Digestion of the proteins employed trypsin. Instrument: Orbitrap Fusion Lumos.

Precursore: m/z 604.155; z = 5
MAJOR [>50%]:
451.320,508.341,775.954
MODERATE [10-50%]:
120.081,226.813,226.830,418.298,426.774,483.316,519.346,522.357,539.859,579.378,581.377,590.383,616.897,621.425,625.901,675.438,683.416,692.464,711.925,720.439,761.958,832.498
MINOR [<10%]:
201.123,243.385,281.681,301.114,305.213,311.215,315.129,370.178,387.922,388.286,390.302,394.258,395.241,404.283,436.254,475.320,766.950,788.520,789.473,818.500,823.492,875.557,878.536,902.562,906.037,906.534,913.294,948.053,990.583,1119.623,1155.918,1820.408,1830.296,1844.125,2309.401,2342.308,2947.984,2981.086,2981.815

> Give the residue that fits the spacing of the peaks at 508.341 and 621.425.
The distance between the peaks is 113.084, which fits the residue mass of leucine or isoleucine (L/I), 113.084.

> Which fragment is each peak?
y1 +K[+304.2071] 451.320, y2 +G 508.341, y3 +I 621.425, y3 2+ 311.215, y4 +A 692.464, b2 2+ +[+304.2071]-K[+304.2071]D 426.774, b3 2+ +L 483.316, b4 2+ +L 539.859, b5 2+ +T 590.383, b6 2+ +A 625.901, b7 2+ +N[+0.9840] 683.416, b8 2+ +G 711.925, b9 2+ +Q 775.954, b10 2+ +I 832.498, b11 2+ +F 906.037, y4-NH3 675.438, b5-H2O 2+ 581.377, b6-H2O 2+ 616.897, b9-H2O 2+ 766.950, b10-H2O 2+ 823.492, internal TV 201.123, internal N[+0.9840]GQ 301.114, internal QGE 315.129, immonium F 120.081, intact tag 305.213

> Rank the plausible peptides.
[+304.2071]-K[+304.2071]DLLTAN[+0.9840]GQIFTVQGEAIGK[+304.2071]
Estimated confidence: 99%
Competing matches: none found